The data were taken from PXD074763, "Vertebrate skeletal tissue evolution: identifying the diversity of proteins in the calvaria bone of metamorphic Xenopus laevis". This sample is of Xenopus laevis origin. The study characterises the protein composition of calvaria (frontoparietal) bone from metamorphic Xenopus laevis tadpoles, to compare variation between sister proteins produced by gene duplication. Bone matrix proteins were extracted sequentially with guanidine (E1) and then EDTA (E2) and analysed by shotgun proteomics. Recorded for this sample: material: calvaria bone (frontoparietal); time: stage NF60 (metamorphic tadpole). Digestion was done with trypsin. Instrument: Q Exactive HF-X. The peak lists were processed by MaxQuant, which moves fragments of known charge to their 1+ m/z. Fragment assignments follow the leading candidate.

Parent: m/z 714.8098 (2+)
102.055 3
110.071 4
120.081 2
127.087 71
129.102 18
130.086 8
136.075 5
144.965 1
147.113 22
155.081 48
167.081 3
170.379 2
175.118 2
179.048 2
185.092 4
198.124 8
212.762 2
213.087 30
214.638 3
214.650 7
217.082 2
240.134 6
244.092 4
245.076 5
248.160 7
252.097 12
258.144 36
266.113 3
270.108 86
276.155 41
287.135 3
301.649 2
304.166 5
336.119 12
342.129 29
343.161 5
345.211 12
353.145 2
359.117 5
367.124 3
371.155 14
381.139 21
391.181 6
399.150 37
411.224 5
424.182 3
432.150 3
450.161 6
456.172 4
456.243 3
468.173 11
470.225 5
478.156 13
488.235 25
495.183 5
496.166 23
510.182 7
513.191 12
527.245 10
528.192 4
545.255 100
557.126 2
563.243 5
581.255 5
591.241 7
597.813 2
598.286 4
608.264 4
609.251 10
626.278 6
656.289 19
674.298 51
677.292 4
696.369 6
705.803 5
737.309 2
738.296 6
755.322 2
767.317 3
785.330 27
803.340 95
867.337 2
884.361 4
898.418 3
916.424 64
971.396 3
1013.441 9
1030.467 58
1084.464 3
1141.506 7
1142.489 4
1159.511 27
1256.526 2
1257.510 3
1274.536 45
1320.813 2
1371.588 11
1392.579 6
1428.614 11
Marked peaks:
mz,ion
102.055,Imm-E
127.087,a2
129.102,y1-H2O
130.086,y1-NH3
147.113,y1
155.081,b2
185.092,int(PD-CO)
213.087,int(PD)
217.082,int(DE-CO)
244.092,int(EN)
245.076,int(DE)
252.097,b3-H2O
258.144,y2-H2O
270.108,b3
276.155,y2
342.129,int(PDE)
359.117,int(DEN)
371.155,a4
381.139,b4-H2O
391.181,y3
399.150,b4
456.172,int(PDEN)
470.225,y4-H2O
488.235,y4
495.183,b5-H2O
496.166,b5-NH3
513.191,b5
527.245,y5-H2O
545.255,y5
598.286,a6
608.264,b6-H2O
609.251,b6-NH3
626.278,b6
656.289,y6-H2O
674.298,y6
677.292,y12-H2O²⁺
705.803,parent-H2O²⁺
737.309,b7-H2O
738.296,b7-NH3
755.322,b7
785.330,y7-H2O
803.340,y7
867.337,b8-NH3
884.361,b8
898.418,y8-H2O
916.424,y8
1013.441,y9-NH3
1030.467,y9
1141.506,y10-H2O
1142.489,y10-NH3
1159.511,y10
1256.526,y11-H2O
1257.510,y11-NH3
1274.536,y11
1371.588,y12
1428.614,parent
Peptide call: GPDENLEEGPDEK
Posterior probability: 0.99
Alternative assignments: none in contention
Modified residues: none; Molecular formula: C58H89N15O27; Theoretical neutral mass: 1427.6052 Da; Precursor error: -0.1 ppm; Matched intensity: 85%; Backbone bonds with an ion: 12 of 12; Order not shown by the fragments: none